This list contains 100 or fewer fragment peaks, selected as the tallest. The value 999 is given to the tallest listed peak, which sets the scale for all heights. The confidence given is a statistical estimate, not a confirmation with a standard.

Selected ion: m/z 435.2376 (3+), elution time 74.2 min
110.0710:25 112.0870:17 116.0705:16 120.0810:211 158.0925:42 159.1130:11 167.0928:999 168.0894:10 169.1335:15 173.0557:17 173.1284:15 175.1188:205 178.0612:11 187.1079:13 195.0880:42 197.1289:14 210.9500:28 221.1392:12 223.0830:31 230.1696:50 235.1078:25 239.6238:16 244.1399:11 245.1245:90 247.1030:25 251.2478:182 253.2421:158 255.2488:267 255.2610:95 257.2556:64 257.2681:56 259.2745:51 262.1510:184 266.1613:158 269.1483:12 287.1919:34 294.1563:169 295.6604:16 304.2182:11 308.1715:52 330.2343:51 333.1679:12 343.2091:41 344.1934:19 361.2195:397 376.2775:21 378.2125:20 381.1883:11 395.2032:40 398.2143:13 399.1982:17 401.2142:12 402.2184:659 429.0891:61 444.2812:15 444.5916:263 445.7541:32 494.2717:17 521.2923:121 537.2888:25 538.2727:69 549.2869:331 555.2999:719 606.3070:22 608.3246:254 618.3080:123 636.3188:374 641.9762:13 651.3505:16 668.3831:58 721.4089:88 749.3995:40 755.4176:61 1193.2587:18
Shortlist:
* [+229.1629]-GDFSIH[+57.0215]VSR (prob. 90%)
PTMs: a TMT 6/10/11-plex tag on the N-terminus and carbamidomethylation on H6; Formula: C54[13C]4H91N16[15N]O17; Share of listed intensity explained: 64%; Bond coverage: 8 of 8; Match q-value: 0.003; Measured neutral mass: 1302.691 Da; Residues the ladder does not order: none
Peak assignments: 110.0710 [imm H], 112.0870 [imm R-NH3], 120.0810 [imm F], 158.0925 [y1-NH3], 159.1130 [int VS-CO], 175.1188 [y1], 187.1079 [int VS], 230.1696 [cleaved tag], 235.1078 [int FS], 244.1399 [y2-H2O], 245.1245 [y2-NH3], 262.1510 [y2], 266.1613 [int H[+57.0215]V-CO], 269.1483 [y4-H2O 2+], 287.1919 [b1], 294.1563 [int H[+57.0215]V], 308.1715 [int IH[+57.0215]], 343.2091 [y3-H2O], 344.1934 [y3-NH3], 361.2195 [y3], 378.2125 [y6 2+], 381.1883 [int H[+57.0215]VS], 395.2032 [int SIH[+57.0215]], 402.2184 [b2], 494.2717 [int SIH[+57.0215]V], 521.2923 [a3], 537.2888 [y4-H2O], 538.2727 [y4-NH3], 549.2869 [b3], 555.2999 [y4], 608.3246 [a4], 618.3080 [b4-H2O], 636.3188 [b4], 668.3831 [y5], 721.4089 [a5], 749.3995 [b5], 755.4176 [y6]

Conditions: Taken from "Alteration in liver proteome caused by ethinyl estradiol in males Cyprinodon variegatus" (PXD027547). Organism of origin: Cyprinodon variegatus. Conditions of this sample: run type: fraction series; material: liver; sex: male; TMT mix: 5 ethinyl estradiol 100 ng/L pools and 5 solvent control (DMSO) pools; time: 7 days exposure. The enzyme used for digestion was trypsin. Instrument used: LTQ Orbitrap Elite.